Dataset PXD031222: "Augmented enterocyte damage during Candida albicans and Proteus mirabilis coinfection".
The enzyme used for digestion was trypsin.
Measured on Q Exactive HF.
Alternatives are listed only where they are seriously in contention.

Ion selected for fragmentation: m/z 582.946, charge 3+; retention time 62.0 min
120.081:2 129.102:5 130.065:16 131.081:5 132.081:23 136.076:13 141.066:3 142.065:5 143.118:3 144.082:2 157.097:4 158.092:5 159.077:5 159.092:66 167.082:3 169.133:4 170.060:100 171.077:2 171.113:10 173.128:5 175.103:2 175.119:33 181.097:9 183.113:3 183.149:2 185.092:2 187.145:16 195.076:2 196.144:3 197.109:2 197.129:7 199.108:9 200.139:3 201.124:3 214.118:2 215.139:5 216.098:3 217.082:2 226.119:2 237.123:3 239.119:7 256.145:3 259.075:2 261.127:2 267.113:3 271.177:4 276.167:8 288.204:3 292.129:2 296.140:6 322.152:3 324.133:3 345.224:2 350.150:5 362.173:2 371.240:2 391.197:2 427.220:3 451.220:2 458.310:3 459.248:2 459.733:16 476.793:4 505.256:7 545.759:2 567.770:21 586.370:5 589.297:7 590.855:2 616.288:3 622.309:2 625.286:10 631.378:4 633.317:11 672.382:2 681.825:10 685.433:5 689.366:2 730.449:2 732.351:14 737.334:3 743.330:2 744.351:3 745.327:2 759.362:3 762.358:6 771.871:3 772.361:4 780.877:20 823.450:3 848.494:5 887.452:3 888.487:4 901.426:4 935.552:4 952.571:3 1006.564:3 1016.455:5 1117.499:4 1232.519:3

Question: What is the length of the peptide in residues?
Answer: Residue count: 14.

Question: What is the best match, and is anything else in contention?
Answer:
1. WPTLDTDREQGC[Carbamidomethyl]IR [confident]

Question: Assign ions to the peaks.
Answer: 175.119 y1 | 288.204 y2 | 505.256 y4 | 633.317 y5 | 762.358 y6 | 459.733 y7++ | 567.770 y9++ | 625.286 y10++ | 681.825 y11++ | 732.351 y12++ | 780.877 y13++ | 158.092 y1-NH3 | 271.177 y2-NH3 | 616.288 y5-NH3 | 744.351 y6-H2O | 745.327 y6-NH3 | 901.426 y7-NH3 | 451.220 y7-NH3++ | 1016.455 y8-NH3 | 1117.499 y9-NH3 | 771.871 y13-H2O++ | 772.361 y13-NH3++ | 256.145 a2 | 427.220 int PTLD | 159.092 imm W